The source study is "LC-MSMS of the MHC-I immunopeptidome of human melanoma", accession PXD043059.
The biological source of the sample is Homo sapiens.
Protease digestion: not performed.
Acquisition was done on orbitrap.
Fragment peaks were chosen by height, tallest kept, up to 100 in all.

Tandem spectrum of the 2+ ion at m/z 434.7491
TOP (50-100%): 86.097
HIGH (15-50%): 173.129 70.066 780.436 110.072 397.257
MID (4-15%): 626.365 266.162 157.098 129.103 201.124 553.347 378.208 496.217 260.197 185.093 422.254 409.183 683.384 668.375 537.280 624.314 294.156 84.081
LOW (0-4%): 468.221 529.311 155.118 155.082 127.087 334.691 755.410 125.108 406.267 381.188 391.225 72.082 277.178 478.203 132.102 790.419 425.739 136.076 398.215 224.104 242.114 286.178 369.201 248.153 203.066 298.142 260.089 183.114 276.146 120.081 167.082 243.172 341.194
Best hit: LSDGVHKI [0.99]
PTMs: none
Monoisotopic mass: 867.4814 Da
Share of listed intensity explained: 68%
Bond coverage: 6 of 7
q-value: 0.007
Protein: Fas apoptotic inhibitory molecule 1 (FAIM, Q9NVQ4)
Position in protein: 12-19
Residues whose order the peaks leave open: G4-V5
Matched peaks:
- immonium V, 72.08
- immonium K-NH3, 84.08
- immonium L/I, 86.10
- immonium H, 110.07
- GV-CO internal, 129.10
- y1, 132.10
- GV internal, 157.10
- a2, 173.13
- b2-H2O, 183.11
- b2, 201.12
- SD internal, 203.07
- y2-NH3, 243.17
- SDG internal, 260.09
- y2, 260.20
- HK internal, 266.16
- y5 2+, 277.18
- GVH internal, 294.16
- b3-H2O, 298.14
- y6 2+, 334.69
- b7 2+, 369.20
- y7 2+, 378.21
- y3, 397.26
- DGVH internal, 409.18
- GVHK internal, 422.25
- parent-H2O 2+, 425.74
- y5, 553.35
- y6, 668.38
- y7, 755.41